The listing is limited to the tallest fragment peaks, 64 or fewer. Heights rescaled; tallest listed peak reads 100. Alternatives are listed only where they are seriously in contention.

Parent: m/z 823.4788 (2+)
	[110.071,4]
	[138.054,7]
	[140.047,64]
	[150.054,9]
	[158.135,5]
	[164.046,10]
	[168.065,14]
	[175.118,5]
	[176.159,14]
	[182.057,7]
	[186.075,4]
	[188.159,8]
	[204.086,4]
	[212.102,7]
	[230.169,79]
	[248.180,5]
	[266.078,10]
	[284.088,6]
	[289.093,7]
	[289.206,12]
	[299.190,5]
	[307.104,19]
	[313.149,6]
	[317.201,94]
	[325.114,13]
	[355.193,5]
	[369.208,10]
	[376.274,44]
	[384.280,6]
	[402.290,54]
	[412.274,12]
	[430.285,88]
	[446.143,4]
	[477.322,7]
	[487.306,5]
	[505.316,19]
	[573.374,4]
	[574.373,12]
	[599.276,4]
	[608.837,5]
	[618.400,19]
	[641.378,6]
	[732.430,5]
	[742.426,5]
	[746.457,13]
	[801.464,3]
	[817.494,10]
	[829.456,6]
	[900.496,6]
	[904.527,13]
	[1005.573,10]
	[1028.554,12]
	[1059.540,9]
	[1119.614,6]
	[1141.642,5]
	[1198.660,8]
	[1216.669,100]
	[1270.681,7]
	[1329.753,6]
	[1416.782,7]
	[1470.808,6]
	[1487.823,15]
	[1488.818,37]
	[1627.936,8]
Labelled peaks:
376.274	y1 +K[+229.1629]
505.316	y2 +E
618.400	y3 +L
746.457	y4 +Q
817.494	y5 +A
904.527	y6 +S
1005.573	y7 +T
1119.614	y8 +N
1216.669	y9 +P
608.837	y9++
1329.753	y10 +I
317.201	b1 +[+229.1629]-S
430.285	b2 +I
641.378	b4 +PN
742.426	b5 +T
829.456	b6 +S
900.496	b7 +A
1028.554	b8 +Q
1141.642	b9 +L
1270.681	b10 +E
487.306	y2-H2O
1198.660	y9-H2O
412.274	b2-H2O
289.206	a1
402.290	a2
801.464	a6
212.102	int. PN
313.149	int. PNT
599.276	int. PNTSAQ
230.169	whole tag
Candidate: [+229.1629]-SIPNTSAQLEK[+229.1629] 0.99
Modified residues: a TMT 6/10/11-plex tag on the N-terminus and a TMT 6/10/11-plex tag on K11
Molecular formula: C66[13C]8H126N16[15N]2O23
Error: -1.3 ppm
Share of listed intensity explained: 65%
Protein: Centromere/kinetochore protein zw10 homolog (NEMVEDRAFT_v1g247122, A7SSG2)
Species: Nematostella vectensis
Observed mass: 1644.943 Da
Residues the ladder does not order: none

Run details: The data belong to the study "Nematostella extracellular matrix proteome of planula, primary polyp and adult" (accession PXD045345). Sampled organism(s): Nematostella vectensis. Experimental condition: material: decellularized mesoglea (extracellular matrix). The protein sample was treated with trypsin for digestion. The instrument in this experiment was Q Exactive.